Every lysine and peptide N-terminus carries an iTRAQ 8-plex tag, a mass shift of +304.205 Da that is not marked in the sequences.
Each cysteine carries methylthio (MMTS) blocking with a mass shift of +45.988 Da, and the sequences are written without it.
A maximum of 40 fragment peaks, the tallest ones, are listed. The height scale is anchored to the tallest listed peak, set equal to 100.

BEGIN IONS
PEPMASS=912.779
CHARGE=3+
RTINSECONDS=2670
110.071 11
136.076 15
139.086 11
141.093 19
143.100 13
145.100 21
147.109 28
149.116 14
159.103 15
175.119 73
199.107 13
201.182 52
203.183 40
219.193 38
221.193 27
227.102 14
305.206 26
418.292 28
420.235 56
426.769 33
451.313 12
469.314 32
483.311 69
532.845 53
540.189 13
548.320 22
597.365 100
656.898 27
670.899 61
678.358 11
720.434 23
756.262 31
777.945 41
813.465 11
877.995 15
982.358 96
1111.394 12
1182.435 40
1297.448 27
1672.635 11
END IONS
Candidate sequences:
#1 DKLVEFVDAEPESETCDR	high
Modifications: only the fixed ones | Calculated mass: 2735.3244 Da | Matched intensity: 63% | Bond coverage: 13 of 17 | Residues the ladder does not order: P11-E12, S13-E14, T15-D17
Fragment ions: [(175.119, "y1"), (199.107, "int(EP-CO)"), (227.102, "int(EP)"), (420.235, "b1"), (426.769, "b2++"), (483.311, "b3++"), (532.845, "b4++"), (540.189, "y4"), (597.365, "b5++"), (670.899, "b6++"), (720.434, "b7++"), (756.262, "y6"), (777.945, "b8++"), (813.465, "b9++"), (877.995, "b10++"), (982.358, "y8"), (1111.394, "y9"), (1182.435, "y10"), (1297.448, "y11"), (1672.635, "y14")]

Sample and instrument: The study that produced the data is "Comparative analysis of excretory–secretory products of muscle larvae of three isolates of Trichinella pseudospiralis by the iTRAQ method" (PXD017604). Sampled organism(s): Trichinella pseudospiralis. Sample details: material: excretory-secretory products of muscle larvae; time: muscle larva stage; isolates mixed: USA, Australia, Russia (2 channels each). Protein cleavage by trypsin. The mass spectrometer used for acquisition was Q Exactive.